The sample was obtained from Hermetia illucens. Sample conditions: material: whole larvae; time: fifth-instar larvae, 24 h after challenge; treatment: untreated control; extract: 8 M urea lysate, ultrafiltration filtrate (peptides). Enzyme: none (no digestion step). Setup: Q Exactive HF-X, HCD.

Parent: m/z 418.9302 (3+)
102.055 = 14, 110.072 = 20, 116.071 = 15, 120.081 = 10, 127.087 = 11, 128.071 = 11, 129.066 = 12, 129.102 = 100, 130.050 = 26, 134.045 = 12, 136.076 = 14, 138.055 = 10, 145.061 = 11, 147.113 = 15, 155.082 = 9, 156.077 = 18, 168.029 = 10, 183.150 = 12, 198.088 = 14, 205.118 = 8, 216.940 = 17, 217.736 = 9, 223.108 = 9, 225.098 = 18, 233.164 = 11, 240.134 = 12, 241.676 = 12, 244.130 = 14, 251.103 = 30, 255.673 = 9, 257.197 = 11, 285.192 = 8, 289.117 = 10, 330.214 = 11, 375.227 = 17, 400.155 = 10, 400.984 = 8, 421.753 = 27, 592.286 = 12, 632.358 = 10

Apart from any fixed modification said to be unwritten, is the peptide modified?
None.

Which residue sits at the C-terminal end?
The residue is aspartate (D).

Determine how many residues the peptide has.
Residue count: 11.

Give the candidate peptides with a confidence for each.
1. KKGVPLEKKLD, firm

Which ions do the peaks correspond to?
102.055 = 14 [imm(E)], 110.072 = 20 [?], 116.071 = 15 [?], 120.081 = 10 [?], 127.087 = 11 [?], 128.071 = 11 [?], 129.066 = 12 [?], 129.102 = 100 [b2++], 130.050 = 26 [?], 134.045 = 12 [y1], 136.076 = 14 [?], 138.055 = 10 [?], 145.061 = 11 [?], 147.113 = 15 [?], 155.082 = 9 [?], 156.077 = 18 [?], 168.029 = 10 [?], 183.150 = 12 [?], 198.088 = 14 [?], 205.118 = 8 [?], 216.940 = 17 [?], 217.736 = 9 [?], 223.108 = 9 [?], 225.098 = 18 [?], 233.164 = 11 [?], 240.134 = 12 [?], 241.676 = 12 [?], 244.130 = 14 [?], 251.103 = 30 [?], 255.673 = 9 [b5++], 257.197 = 11 [b2], 285.192 = 8 [int. KGV], 289.117 = 10 [?], 330.214 = 11 [?], 375.227 = 17 [y3], 400.155 = 10 [?], 400.984 = 8 [?], 421.753 = 27 [y7++], 592.286 = 12 [?], 632.358 = 10 [y5]

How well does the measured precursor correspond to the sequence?
The calculated m/z is 418.9309, so the error is -1.6 ppm.

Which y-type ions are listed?
y1, y3, y5 and y7.

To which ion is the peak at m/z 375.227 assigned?
Identity of m/z 375.227: y3 - the last 3 residues (KLD), charge 1+.